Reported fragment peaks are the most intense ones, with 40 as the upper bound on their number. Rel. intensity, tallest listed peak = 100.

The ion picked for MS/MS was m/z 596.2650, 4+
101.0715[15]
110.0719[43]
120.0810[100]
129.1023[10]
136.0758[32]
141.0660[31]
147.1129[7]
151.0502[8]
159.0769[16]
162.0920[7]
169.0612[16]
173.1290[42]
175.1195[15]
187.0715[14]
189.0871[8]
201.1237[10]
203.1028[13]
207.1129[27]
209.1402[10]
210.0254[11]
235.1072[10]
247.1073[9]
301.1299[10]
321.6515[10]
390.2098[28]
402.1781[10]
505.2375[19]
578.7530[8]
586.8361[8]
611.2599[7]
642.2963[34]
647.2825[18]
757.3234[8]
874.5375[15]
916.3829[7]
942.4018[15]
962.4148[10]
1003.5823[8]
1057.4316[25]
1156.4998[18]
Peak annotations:
175.1195 → y1
390.2098 → y3
505.2375 → y4
642.2963 → y5
321.6515 → y5++
757.3234 → y6
942.4018 → y8
1057.4316 → y9
1156.4998 → y10
578.7530 → y10++
647.2825 → y11++
187.0715 → b2
916.3829 → y15-NH3++
169.0612 → b2-H2O
159.0769 → a2
173.1290 → int SI-CO
201.1237 → int SI
207.1129 → int SF-CO
235.1072 → int SF
301.1299 → int YH
402.1781 → int TYH
101.0715 → imm(Q)
110.0719 → imm(H)
120.0810 → imm(F)
136.0758 → imm(Y)
Rank 1: (ac)-GSFSIQYTYHVDANDHDQSR - high
PTMs: acetylation on the N-terminus
Chemical formula: C102H144N30O37
Mass error: +0.0 ppm
Share of listed intensity explained: 77%
Backbone bonds with an ion: 10 of 19

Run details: The biological source of the sample is Homo sapiens. Conditions of this sample: material: ejaculated spermatozoa. Proteolytic enzyme: trypsin. The experiment used HCD for fragmentation.